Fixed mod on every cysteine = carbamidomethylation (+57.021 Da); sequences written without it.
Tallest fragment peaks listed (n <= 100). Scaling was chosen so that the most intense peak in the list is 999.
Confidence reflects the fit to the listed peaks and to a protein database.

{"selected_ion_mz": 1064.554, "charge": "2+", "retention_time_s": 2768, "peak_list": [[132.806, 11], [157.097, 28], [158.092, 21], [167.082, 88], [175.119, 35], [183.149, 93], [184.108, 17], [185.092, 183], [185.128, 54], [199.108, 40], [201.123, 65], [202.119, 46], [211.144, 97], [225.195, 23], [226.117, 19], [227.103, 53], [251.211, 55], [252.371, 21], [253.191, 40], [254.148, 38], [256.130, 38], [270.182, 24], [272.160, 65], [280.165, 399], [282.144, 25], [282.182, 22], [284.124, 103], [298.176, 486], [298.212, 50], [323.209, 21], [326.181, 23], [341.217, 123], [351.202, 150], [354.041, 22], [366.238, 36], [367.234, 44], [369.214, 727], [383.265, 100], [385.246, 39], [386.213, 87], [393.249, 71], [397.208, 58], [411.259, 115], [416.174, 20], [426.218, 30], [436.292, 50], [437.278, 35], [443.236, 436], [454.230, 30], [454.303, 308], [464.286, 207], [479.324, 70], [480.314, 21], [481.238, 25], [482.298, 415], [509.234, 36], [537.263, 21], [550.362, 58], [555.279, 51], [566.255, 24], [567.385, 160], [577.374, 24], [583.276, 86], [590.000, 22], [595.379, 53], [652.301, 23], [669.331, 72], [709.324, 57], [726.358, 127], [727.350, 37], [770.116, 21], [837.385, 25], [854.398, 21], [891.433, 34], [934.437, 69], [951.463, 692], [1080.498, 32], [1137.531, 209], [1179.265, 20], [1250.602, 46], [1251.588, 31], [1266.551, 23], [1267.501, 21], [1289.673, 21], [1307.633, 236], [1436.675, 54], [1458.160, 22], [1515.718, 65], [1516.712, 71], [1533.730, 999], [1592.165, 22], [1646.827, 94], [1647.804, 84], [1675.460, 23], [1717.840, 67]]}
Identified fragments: 175.119 y1 +R | 386.213 y4 +PGG | 443.236 y5 +G | 669.331 y7 +PE | 726.358 y8 +G | 854.398 y9 +Q | 951.463 y10 +P | 1080.498 y11 +E | 1137.531 y12 +G | 1250.602 y13 +L | 1307.633 y14 +G | 1436.675 y15 +E | 1533.730 y16 +P | 1646.827 y17 +L | 1717.840 y18 +A | 211.144 b2 +LP | 298.176 b3 +S | 411.259 b4 +L | 482.298 b5 +A | 595.379 b6 +L | 158.092 y1-NH3 | 652.301 y7-NH3 | 709.324 y8-NH3 | 837.385 y9-NH3 | 934.437 y10-NH3 | 1515.718 y16-H2O | 1516.712 y16-NH3 | 280.165 b3-H2O | 393.249 b4-H2O | 464.286 b5-H2O | 577.374 b6-H2O | 183.149 a2 | 270.182 a3 | 383.265 a4 | 454.303 a5 | 567.385 a6 | 157.097 internal-PS-CO | 167.082 internal-PS-H2O | 185.092 internal-PS | 185.128 internal-LA | 199.108 internal-PE-CO | 201.123 internal-SL | 226.117 internal-PQ | 227.103 internal-PE | 254.148 internal-SLA-H2O | 272.160 internal-SLA | 282.182 internal-ALP | 284.124 internal-PEG | 298.212 internal-LAL | 369.214 internal-PSLA | 385.246 internal-SLAL | 397.208 internal-LPEG | 454.230 internal-PEGLG | 509.234 internal-PQGPE | 566.255 internal-PQGPEG | 583.276 internal-PEGLGE
Ranking: {"LPSLALPEGLGEPQGPEGPGGR": 0.99}
Molecular formula: C93H150N26O31
Cleavages seen: 17 of 21
Measured neutral mass: 2127.093 Da
Order not shown by the fragments: L1-P2, P16-E17, P19-G21

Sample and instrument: Recorded for this sample: run type: standard. Acquired with HCD fragmentation. These are synthetic peptides, not a digest.